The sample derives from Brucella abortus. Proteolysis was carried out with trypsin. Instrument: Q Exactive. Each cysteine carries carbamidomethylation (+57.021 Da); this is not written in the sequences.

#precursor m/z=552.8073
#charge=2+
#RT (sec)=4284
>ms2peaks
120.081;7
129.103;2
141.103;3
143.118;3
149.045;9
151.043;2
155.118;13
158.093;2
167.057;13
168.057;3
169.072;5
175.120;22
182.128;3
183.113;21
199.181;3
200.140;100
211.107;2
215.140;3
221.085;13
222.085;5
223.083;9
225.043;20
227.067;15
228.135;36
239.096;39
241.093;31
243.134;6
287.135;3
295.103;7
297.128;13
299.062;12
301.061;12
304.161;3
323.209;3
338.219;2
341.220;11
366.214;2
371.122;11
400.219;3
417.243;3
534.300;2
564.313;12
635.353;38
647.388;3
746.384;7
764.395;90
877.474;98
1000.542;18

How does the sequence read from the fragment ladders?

The 2+ precursor ion, m/z 552.8073, has neutral mass 1103.600 Da.

y ladder from the C-terminus, baseline water + proton = 19.018:
y1 175.120: +156.102 = R
y2 304.161: +129.041 = E
y3 417.243: +113.082 = L/I
y4 564.313: +147.070 = F
y5 635.353: +71.040 = A
y6 764.395: +129.042 = E
y7 877.474: +113.079 = L/I
Going from the last y ion to the whole peptide (MH+): 227.13 = a gap that could be A + R, or L/I + N, or Q + V

The b ladder begins at 1.007 (a proton) and is read from the N-terminus:
b2 228.135: +227.128 = a gap that could be A + R, or L/I + N, or Q + V
b3 341.220: +113.085 = L/I

Together the steps give {227.128}LEAFLER, with each open stretch written as its mass. Each L may be isoleucine.

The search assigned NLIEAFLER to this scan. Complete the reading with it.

227.128 = NL (calculated 227.127)
Peptide mass: 1103.598 Da (calculated).

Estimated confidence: 0.99
Assigned peaks: immonium F at 120.081; y1-NH3 at 158.093; y1 at 175.120; a2 at 200.140; b2-NH3 at 211.107; IE-CO internal at 215.140; b2 at 228.135; IE internal at 243.134; y2-NH3 at 287.135; y2 at 304.161; b3-H2O at 323.209; b3 at 341.220; y3-NH3 at 400.219; y3 at 417.243; y4 at 564.313; y5 at 635.353; y6-H2O at 746.384; y6 at 764.395; y7 at 877.474